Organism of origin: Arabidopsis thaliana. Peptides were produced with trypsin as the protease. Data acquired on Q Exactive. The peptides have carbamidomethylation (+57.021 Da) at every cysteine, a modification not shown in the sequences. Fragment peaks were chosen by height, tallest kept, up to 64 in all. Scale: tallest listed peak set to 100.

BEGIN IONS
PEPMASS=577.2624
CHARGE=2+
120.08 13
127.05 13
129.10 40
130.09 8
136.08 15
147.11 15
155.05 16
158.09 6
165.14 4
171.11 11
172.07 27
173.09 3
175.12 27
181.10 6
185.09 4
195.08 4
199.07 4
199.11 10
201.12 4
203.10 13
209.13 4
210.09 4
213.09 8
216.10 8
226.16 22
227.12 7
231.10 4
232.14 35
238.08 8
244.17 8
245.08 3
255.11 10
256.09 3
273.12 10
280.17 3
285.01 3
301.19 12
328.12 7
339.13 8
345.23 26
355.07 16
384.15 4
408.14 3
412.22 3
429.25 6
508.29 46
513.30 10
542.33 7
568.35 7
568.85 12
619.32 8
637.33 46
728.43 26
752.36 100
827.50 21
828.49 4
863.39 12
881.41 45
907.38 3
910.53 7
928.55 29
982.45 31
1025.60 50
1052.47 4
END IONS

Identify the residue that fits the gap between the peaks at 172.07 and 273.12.
The gap amounts to 101.05; the matching residue is threonine (T) at residue mass 101.05.

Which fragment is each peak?
136.08 imm. Y; 155.05 b2-NH3; 158.09 y1-NH3; 171.11 int LG; 172.07 b2; 175.12 y1; 203.10 int TE-CO; 213.09 int TE-H2O; 216.10 int NT; 231.10 int TE; 232.14 y2; 245.08 int ED; 255.11 b3-H2O; 256.09 b3-NH3; 273.12 b3; 345.23 y3; 384.15 b4-H2O; 408.14 int DEY; 508.29 y4; 619.32 y5-H2O; 637.33 y5; 752.36 y6; 863.39 y7-H2O; 881.41 y7; 982.45 y8

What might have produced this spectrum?
GNTEDEYLGR
ID confidence: very strong, 99%
Also possible: n/a

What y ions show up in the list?
y1, y2, y3, y4, y5, y6, y7 and y8.

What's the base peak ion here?
The peak at m/z 752.36 is the ion y6, which here means the last 6 residues (DEYLGR), charge 1+.

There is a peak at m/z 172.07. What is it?
Peak m/z 172.07 -> b2: the first 2 residues (GN), charge 1+.